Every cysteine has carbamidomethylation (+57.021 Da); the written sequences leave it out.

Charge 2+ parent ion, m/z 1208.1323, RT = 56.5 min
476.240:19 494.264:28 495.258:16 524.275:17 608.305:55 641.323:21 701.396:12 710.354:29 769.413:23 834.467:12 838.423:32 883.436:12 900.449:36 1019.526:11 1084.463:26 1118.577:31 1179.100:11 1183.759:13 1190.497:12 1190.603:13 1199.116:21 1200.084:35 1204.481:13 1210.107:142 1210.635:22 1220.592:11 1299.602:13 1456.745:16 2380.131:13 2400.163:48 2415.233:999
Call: QLADLLDMPQSQLQLLNPSYK, probability 45%; alternatively QLADLLDMPQSQIQLLNPSYK, probability 45%
The sequence fits with Ile and with Leu.
Labelled peaks (top candidate):
494.264  y_4
524.275  b_5-NH3
608.305  y_5
769.413  b_7
834.467  y_7
883.436  b_8-NH3
900.449  b_8
1199.116  precursor-H2O^2+

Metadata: The origin of the sample is Flavobacterium johnsoniae. enzyme=trypsin. Spectra were acquired on timsTOF Pro.